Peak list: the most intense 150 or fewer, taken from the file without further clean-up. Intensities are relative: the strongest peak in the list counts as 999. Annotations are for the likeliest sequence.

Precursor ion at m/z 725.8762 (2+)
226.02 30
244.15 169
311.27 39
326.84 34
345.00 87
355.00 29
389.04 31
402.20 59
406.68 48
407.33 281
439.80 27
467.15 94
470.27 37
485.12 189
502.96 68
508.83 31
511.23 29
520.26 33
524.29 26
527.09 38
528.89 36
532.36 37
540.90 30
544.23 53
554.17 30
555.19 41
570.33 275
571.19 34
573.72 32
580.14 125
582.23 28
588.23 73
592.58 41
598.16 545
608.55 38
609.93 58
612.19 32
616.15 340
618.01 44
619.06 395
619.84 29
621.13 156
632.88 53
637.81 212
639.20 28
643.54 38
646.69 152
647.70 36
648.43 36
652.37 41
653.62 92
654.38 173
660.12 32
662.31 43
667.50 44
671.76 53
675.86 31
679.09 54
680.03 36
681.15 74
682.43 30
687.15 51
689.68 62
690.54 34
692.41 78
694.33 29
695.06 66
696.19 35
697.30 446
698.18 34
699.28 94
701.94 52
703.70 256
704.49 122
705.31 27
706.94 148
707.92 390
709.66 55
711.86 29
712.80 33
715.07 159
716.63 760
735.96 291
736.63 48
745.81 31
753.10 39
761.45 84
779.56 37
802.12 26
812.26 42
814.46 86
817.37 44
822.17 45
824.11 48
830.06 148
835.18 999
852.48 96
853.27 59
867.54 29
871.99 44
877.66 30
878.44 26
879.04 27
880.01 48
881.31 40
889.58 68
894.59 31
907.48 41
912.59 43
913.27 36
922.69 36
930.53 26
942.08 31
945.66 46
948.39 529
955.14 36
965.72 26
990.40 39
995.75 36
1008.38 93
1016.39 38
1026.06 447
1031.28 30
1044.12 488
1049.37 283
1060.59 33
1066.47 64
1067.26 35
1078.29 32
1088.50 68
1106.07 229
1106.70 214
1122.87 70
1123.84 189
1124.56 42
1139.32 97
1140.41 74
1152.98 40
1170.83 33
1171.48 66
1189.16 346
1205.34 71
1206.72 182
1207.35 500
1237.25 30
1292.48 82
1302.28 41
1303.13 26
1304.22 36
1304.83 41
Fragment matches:
244.15: y2+ +PK
520.26: y4+ +IY
621.13: y5+ +T
835.18: y7+ +VD
948.39: y8+ +I
1049.37: y9+ +T
1292.48: y12+ +GEG
646.69: y12++
345.00: b4+
502.96: b6+ +GT
616.15: b7+ +I
715.07: b8+ +V
830.06: b9+ +D
1044.12: b11+ +TI
1207.35: b12+ +Y
637.81: y12-H2O++
485.12: b6-H2O+
598.16: b7-H2O+
697.30: b8-H2O+
812.26: b9-H2O+
913.27: b10-H2O+
716.63: parent-H2O++
698.18: b8-H2O+ iso1
Sequence: ASGEGTIVDTIYPK
Confidence: 0.99
Mods: none
Elemental formula: C64H103N15O23
Backbone bonds with an ion: 10 of 13
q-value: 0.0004
Residues the ladder does not order: A1-S2, G3-E4, P13-K14

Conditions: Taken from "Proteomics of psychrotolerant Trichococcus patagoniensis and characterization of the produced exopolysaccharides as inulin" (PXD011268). This sample is of Trichococcus patagoniensis origin. Conditions of this sample: strain: DSM 18806T; material: cells; treatment: growth at 0 °C; extract: French press lysate, in-gel tryptic digest; fraction: gel slice c. Cleavage enzyme: trypsin. Spectra from LTQ Orbitrap, fragmentation method CID. Fragment masses are of low resolution, good to about 0.5 m/z.